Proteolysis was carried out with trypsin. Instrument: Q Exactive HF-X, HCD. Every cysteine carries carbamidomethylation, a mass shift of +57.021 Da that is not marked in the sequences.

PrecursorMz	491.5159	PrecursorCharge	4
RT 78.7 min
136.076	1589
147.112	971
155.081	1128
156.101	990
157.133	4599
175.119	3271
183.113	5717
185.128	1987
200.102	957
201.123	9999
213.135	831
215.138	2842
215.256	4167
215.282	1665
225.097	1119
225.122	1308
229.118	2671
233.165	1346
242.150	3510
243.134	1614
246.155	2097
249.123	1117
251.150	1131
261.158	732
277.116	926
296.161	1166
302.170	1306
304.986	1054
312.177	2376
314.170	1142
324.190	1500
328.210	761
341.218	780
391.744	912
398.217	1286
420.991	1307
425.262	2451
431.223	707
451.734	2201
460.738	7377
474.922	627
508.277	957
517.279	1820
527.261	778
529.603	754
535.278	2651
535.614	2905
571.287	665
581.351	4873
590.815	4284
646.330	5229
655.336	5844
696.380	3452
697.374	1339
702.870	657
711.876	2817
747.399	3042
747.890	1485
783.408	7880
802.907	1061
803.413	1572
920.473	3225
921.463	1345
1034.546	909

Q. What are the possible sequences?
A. EVLQALEFLHSN[+0.9840]GVIHR
How sure: 0.99

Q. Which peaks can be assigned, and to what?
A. y1 (175.119) | y2 (312.177) | y3 (425.262) | y3 2+ (213.135) | y5 (581.351) | y6 (696.380) | y7 (783.408) | y8 (920.473) | y8 2+ (460.738) | y9 2+ (517.279) | y11 2+ (655.336) | y12 2+ (711.876) | y12 3+ (474.922) | y13 2+ (747.399) | b2 (229.118) | b10 2+ (590.815) | y8-H2O 2+ (451.734) | y9-H2O 2+ (508.277) | y11-H2O 2+ (646.330) | y12-H2O 2+ (702.870) | y14-NH3 2+ (802.907) | b3-H2O (324.190) | a2 (201.123) | internal AL-CO (157.133) | internal AL (185.128) | internal QA (200.102) | internal LE-CO (215.138) | internal HS (225.097) | internal LE-H2O (225.122) | internal FL-CO (233.165) | internal LQ (242.150) | internal LE (243.134) | internal EF-CO (249.123) | internal LH (251.150) | internal FL (261.158) | internal EF (277.116) | internal ALE-H2O (296.161) | internal ALE (314.170) | internal VLQ (341.218) | internal FLH (398.217) | internal EFLH (527.261) | y14-NH3 2+ isotope (803.413)